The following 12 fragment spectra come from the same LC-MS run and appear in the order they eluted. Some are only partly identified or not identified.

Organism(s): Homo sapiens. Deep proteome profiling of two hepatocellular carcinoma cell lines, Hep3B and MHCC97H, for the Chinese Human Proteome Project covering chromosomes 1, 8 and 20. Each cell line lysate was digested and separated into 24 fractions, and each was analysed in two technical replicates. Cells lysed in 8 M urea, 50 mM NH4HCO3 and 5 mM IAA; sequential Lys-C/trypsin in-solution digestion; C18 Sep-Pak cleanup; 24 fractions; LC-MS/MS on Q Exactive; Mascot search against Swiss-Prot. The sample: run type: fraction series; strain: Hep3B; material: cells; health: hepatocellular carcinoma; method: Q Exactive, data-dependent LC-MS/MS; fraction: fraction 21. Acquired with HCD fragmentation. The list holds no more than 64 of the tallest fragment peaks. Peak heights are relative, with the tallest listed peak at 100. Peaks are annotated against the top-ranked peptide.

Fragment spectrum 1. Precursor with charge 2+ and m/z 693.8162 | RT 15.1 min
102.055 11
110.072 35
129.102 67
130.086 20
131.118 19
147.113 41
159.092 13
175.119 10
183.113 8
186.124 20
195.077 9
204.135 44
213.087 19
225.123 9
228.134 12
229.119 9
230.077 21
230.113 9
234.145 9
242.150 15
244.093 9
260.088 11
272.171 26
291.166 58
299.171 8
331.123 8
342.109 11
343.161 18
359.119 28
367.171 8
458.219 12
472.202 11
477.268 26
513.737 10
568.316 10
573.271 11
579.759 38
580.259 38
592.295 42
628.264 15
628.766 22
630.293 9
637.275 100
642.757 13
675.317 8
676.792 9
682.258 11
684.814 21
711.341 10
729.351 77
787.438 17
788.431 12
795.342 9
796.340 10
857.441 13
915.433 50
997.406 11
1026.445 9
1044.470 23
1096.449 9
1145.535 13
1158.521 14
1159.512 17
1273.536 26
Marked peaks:
  147.113 y1 +K
  204.135 y2 +G
  291.166 y3 +S
  477.268 y5 +SV
  592.295 y6 +D
  729.351 y7 +H
  915.433 y8 +W
  458.219 y8^2
  1044.470 y9 +E
  1158.521 y10 +N
  579.759 y10^2
  1273.536 y11 +N(deam)
  637.275 y11^2
  229.119 b2 +IN(deam)
  343.161 b3 +N
  472.202 b4 +E
  795.342 b6 +WH
  997.406 b8 +DS
  129.102 y1-H2O
  130.086 y1-NH3
  186.124 y2-H2O
  711.341 y7-H2O
  513.737 y9-H2O^2
  628.264 y11-H2O^2
  628.766 y11-NH3^2
  684.814 p-H2O^2
  230.077 N(deam)N internal
  244.093 NE internal
  359.119 N(deam)NE internal
  102.055 E immonium
  110.072 H immonium
  159.092 W immonium
  580.259 y10^2 M+1
Best candidate: IN(deam)NEWHDSVSGK
Probability correct: 95%
Could also be: INN(deam)EWHDSVSGK (prob. 5%)
The doubt is over which residue is modified.
Theoretical neutral mass: 1385.6212 Da
Species: Homo sapiens

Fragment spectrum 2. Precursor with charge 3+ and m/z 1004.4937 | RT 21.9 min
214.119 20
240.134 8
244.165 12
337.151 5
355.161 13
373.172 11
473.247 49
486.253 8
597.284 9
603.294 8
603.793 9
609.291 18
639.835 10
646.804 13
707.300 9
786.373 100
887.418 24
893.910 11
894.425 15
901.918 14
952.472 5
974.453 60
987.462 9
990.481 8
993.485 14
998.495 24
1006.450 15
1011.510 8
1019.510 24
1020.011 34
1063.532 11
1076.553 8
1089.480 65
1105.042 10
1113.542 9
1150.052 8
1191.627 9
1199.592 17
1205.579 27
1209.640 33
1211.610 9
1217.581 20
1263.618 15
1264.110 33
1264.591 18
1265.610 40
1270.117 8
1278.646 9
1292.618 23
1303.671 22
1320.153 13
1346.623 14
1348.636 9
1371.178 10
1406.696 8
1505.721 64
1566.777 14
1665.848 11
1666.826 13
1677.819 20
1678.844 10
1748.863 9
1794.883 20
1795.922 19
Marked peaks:
  473.247 y5
  786.373 y8 +PSE
  887.418 y9 +T
  974.453 y10 +S
  1089.480 y11 +N(deam)
  1217.581 y12 +K
  609.291 y12^2
  1346.623 y13 +E
  901.918 y17^2
  1263.618 y23^2
  1320.153 y24^2 +L
  373.172 b4
  486.253 b5 +L
  1209.640 b11
  1566.777 b14 +PME
  1665.848 b15 +V
  1794.883 b16 +E
  1019.510 b18^2 +KN(deam)
  1113.542 b20^2 +ST
  1205.579 b22^2 +PS
  1270.117 b23^2 +E
  355.161 b4-H2O
  597.284 b6-H2O
  1191.627 b11-H2O
  1105.042 b20-NH3^2
  998.495 p-H2O^3
  1020.011 b18^2 M+1
  1264.110 y23^2 M+1
Best candidate: EAATLEVERPLPMEVEKN(deam)STPSEPGSGR
Probability correct: 90%
Could also be: none in contention
Theoretical neutral mass: 3010.4553 Da
Species: Homo sapiens

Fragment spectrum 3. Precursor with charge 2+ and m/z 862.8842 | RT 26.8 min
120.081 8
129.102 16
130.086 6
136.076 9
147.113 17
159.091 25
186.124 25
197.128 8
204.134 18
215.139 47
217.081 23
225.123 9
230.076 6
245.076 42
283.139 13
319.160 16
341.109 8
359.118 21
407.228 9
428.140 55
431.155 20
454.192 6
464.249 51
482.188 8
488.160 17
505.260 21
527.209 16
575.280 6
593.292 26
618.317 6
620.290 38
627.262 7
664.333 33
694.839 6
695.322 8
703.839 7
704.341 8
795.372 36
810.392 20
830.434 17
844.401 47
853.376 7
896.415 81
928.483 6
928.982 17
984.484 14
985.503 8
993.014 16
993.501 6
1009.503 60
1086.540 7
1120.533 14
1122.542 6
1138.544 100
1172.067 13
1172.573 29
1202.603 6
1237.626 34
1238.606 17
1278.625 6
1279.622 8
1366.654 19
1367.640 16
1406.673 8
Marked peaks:
  147.113 y1 +K
  407.228 y3 +PY
  464.249 y4 +G
  593.292 y5 +E
  664.333 y6 +A
  795.372 y7 +M
  896.415 y8 +T
  1009.503 y9 +L
  505.260 y9^2
  1138.544 y10 +E
  1237.626 y11 +V
  488.160 b4
  129.102 y1-H2O
  130.086 y1-NH3
  575.280 y5-H2O
  1120.533 y10-H2O
  197.128 LT-H2O internal
  215.139 LT internal
  136.076 Y immonium
Best candidate: (ac)-DENSVELTMAEGPYK
Probability correct: 99%
Could also be: none in contention
Theoretical neutral mass: 1723.7611 Da
Species: Homo sapiens

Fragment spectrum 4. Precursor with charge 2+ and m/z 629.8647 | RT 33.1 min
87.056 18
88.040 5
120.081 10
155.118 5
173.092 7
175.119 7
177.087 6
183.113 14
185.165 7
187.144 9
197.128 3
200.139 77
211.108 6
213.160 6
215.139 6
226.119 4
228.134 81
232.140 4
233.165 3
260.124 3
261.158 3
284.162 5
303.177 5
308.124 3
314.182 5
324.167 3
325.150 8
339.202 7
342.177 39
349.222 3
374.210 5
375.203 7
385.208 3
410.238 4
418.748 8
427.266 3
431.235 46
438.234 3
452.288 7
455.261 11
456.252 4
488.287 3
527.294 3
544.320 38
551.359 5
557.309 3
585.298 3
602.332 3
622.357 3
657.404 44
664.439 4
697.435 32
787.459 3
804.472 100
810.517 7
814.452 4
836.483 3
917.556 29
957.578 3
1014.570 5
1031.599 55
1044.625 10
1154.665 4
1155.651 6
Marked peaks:
  175.119 y1 +R
  232.140 y2 +G
  303.177 y3 +A
  374.210 y4 +A
  431.235 y5 +G
  544.320 y6 +L
  657.404 y7 +L
  804.472 y8 +F
  917.556 y9 +I
  1031.599 y10 +N
  228.134 b2 +NL
  342.177 b3 +N
  455.261 b4 +I
  602.332 b5 +F
  527.294 y6-NH3
  1014.570 y10-NH3
  211.108 b2-NH3
  324.167 b3-H2O
  325.150 b3-NH3
  438.234 b4-NH3
  585.298 b5-NH3
  87.056 a1
  200.139 a2
  314.182 a3
  427.266 a4
  233.165 IF-CO internal
  261.158 IF internal
  375.203 NIF internal
  488.287 LNIF internal
  120.081 F immonium
Best candidate: NLNIFLLGAAGR
Probability correct: 99%
Could also be: none in contention
Theoretical neutral mass: 1257.7194 Da
Species: Homo sapiens

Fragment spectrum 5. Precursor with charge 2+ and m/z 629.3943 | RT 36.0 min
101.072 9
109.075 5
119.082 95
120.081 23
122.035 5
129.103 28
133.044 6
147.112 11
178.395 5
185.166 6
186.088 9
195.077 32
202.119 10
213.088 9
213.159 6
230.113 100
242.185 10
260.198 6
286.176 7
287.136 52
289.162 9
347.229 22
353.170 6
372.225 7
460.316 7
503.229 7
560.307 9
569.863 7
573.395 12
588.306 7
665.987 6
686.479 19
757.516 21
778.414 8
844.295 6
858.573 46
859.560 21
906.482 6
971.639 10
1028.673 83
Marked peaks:
  147.112 y1 +K
  260.198 y2 +L
  347.229 y3 +S
  460.316 y4 +L
  573.395 y5 +L
  686.479 y6 +L
  757.516 y7 +A
  858.573 y8 +T
  971.639 y9 +L
  1028.673 y10 +G
  230.113 b2 +TQ
  287.136 b3 +G
  129.103 y1-H2O
  242.185 y2-H2O
  569.863 y11-H2O^2
  213.088 b2-NH3
  202.119 a2
  186.088 QG internal
  286.176 LTA internal
  101.072 Q immonium
Best candidate: TQGLTALLLSLK
Probability correct: 99%
Could also be: none in contention
Theoretical neutral mass: 1256.7704 Da
Species: Homo sapiens

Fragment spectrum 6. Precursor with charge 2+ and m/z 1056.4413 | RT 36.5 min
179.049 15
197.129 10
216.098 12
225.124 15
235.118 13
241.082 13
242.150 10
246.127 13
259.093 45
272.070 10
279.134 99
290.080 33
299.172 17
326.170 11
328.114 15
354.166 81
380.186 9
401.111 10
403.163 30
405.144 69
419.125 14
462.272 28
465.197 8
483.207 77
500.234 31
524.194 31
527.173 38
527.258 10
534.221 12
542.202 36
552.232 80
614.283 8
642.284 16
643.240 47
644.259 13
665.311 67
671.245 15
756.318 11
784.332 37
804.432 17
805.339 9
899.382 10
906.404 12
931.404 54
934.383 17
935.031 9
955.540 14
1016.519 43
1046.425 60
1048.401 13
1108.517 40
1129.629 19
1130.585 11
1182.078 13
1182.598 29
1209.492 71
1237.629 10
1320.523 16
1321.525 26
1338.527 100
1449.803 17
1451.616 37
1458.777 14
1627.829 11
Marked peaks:
  179.049 y1 +C(cam)
  405.144 y3 +PE
  542.202 y4 +H
  671.245 y5 +E
  784.332 y6 +L
  931.404 y7 +F
  1046.425 y8 +D
  1209.492 y9 +Y
  1338.527 y10 +E
  1451.616 y11 +I
  242.150 b2 +QL
  500.234 b4 +EE
  290.080 y2-H2O
  524.194 y4-H2O
  1320.523 y10-H2O
  225.124 b2-NH3
  354.166 b3-NH3
  483.207 b4-NH3
  643.240 b5-NH3
  756.318 b6-NH3
  235.118 HP internal
  241.082 EE-H2O internal
  259.093 EE internal
  401.111 EEC(cam)-H2O internal
  403.163 EC(cam)I internal
  419.125 EEC(cam) internal
  527.258 FLEH internal
  1321.525 y10-H2O M+1
Best candidate: QLEEC(cam)IEYDFLEHPEC(cam) selected as M+1
Probability correct: 90%
Could also be: none in contention
Theoretical neutral mass: 2109.8660 Da
Species: Homo sapiens

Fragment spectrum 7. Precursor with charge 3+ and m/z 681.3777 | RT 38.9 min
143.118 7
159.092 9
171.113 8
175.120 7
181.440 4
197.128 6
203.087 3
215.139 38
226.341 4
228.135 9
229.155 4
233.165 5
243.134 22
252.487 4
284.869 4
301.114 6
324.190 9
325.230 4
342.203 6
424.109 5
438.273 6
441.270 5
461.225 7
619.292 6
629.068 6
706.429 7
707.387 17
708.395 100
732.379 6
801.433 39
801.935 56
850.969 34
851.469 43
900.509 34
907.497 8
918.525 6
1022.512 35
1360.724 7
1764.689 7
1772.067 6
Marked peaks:
  175.120 y1 +R
  706.429 y6
  708.395 y12^2
  801.433 y13^2 +W
  850.969 y14^2 +V
  900.509 y15^2 +V
  243.134 b2 +EI
  342.203 b3 +V
  441.270 b4 +V
  324.190 b3-H2O
  215.139 a2
  143.118 GL-CO internal
  171.113 GL internal
  159.092 W immonium
  801.935 y13^2 M+1
  851.469 y14^2 M+1
Best candidate: EIVVWPMLRPDIFTGLR
Probability correct: 90%
Could also be: none in contention
Theoretical neutral mass: 2041.1183 Da
Species: Homo sapiens

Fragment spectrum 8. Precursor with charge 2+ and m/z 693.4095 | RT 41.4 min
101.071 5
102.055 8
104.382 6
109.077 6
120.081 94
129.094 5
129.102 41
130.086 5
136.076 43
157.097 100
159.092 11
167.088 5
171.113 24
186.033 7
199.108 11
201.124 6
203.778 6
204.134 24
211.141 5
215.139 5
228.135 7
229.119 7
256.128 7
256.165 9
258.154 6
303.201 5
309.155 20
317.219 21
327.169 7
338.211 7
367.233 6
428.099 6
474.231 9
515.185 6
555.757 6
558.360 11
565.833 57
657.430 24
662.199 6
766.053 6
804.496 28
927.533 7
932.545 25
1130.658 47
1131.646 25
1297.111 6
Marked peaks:
  204.134 y2 +GK
  317.219 y3 +I
  558.360 y6 +GAI
  657.430 y7 +V
  804.496 y8 +F
  1130.658 y11 +PTQ
  565.833 y11^2
  157.097 b1 +(carb)-L
  256.165 b2 +V
  130.086 y1-NH3
  129.102 a1
  171.113 IG internal
  199.108 PT internal
  228.135 VGA internal
  309.155 PTQ-H2O internal
  327.169 PTQ internal
  474.231 PTQF internal
  101.071 Q immonium
  120.081 F immonium
Best candidate: (carb)-LVPTQFVGAIIGK
Probability correct: 99%
Could also be: none in contention
Theoretical neutral mass: 1384.8078 Da

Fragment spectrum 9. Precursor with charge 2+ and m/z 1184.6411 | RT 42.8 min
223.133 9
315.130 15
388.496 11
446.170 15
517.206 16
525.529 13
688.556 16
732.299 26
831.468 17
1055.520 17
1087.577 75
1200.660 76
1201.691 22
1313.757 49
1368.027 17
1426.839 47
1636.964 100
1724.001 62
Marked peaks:
  831.468 y7
  1087.577 y11
  1200.660 y12 +L
  1313.757 y13 +L
  1426.839 y14 +L
  1636.964 y16 +PI
  1724.001 y17 +S
  315.130 b3 +N(deam)AQ
  446.170 b4 +M
  517.206 b5 +A
  732.299 b7 +QS
  1055.520 b10 +PIL
Best candidate: N(deam)AQMAQSPILLLGGAASTLLQNR
Probability correct: 60%
Could also be: NAQ(deam)MAQSPILLLGGAASTLLQNR (prob. 30%)
The doubt is over which residue is modified.
Species: Homo sapiens

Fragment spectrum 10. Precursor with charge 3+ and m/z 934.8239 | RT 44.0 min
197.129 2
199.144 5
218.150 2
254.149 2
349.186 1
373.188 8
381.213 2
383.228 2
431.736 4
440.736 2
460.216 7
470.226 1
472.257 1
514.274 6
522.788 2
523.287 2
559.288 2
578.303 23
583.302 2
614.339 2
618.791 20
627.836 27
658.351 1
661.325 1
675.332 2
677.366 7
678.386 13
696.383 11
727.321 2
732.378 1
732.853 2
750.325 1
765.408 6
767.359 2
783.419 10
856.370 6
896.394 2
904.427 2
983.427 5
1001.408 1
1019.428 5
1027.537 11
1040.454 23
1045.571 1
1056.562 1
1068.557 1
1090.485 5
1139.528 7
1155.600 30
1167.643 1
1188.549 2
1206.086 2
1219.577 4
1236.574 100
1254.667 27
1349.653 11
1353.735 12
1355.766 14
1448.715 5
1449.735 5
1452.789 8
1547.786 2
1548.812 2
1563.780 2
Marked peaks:
  218.150 y2 +AK
  381.213 y3 +Y
  767.359 y6 +QEE
  896.394 y7 +E
  983.427 y8 +S
  1040.454 y9 +G
  1139.528 y10 +V
  1236.574 y11 +P
  618.791 y11^2
  1349.653 y12 +I
  675.332 y12^2
  1448.715 y13 +V
  1547.786 y14 +V
  583.302 b4
  696.383 b5 +L
  783.419 b6 +S
  1027.537 b8 +PF
  1155.600 b9 +Q
  1254.667 b10 +V
  1353.735 b11 +V
  1452.789 b12 +V
  750.325 y6-NH3
  765.408 b6-H2O
  197.129 PV internal
  199.144 VV internal
  254.149 PVG internal
  373.188 PFQ internal
  460.216 SPFQ internal
  470.226 PVGSE internal
  472.257 PFQV internal
Best candidate: WPLWLSPFQVVVIPVGSEQEEYAK selected as M+1
Probability correct: 90%
Could also be: none in contention
Theoretical neutral mass: 2800.4476 Da
Species: Homo sapiens

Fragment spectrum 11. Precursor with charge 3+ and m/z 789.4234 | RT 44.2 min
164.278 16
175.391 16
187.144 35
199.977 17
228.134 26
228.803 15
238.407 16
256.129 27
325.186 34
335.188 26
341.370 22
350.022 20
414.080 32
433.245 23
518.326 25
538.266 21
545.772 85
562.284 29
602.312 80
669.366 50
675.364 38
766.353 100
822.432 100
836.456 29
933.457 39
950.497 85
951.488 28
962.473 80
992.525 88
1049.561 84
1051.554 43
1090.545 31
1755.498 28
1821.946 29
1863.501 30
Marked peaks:
  433.245 y4
  562.284 y5 +E
  675.364 y6 +L
  822.432 y7 +F
  950.497 y8 +Q
  1049.561 y9 +V
  766.353 b7
  962.473 b9 +PV
  1090.545 b10 +Q
  545.772 b10^2
  602.312 b11^2 +L
  933.457 y8-NH3
  228.134 VQ internal
  325.186 PVQ internal
Best candidate: KPC(cam)PDPAPVQLIVQFLEQASK selected as M+1
Probability correct: 90%
Could also be: none in contention
Theoretical neutral mass: 2364.2512 Da
Species: Homo sapiens

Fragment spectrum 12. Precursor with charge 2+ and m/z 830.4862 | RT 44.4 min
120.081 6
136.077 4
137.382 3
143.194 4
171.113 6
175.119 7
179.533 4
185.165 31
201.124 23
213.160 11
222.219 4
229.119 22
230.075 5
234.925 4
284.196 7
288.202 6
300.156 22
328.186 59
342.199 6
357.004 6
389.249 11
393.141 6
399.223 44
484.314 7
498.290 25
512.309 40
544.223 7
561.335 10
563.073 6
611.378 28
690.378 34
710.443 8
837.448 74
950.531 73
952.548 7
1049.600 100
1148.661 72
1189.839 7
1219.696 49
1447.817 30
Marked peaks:
  175.119 y1 +R
  288.202 y2 +L
  389.249 y3 +T
  561.335 y5 +TA
  690.378 y6 +E
  837.448 y7 +F
  950.531 y8 +L
  1049.600 y9 +V
  1148.661 y10 +V
  1219.696 y11 +A
  1447.817 y13 +DL
  213.160 b2 +VL
  328.186 b3 +D
  512.309 b5 +LA
  611.378 b6 +V
  710.443 b7 +V
  185.165 a2
  484.314 a5
  171.113 AV internal
  201.124 LD-CO internal
  229.119 LD internal
  284.196 LAV internal
  300.156 DLA internal
  399.223 DLAV internal
  120.081 F immonium
Best candidate: VLDLAVVLFETATLR
Probability correct: 99%
Could also be: none in contention
Theoretical neutral mass: 1658.9607 Da
Species: Homo sapiens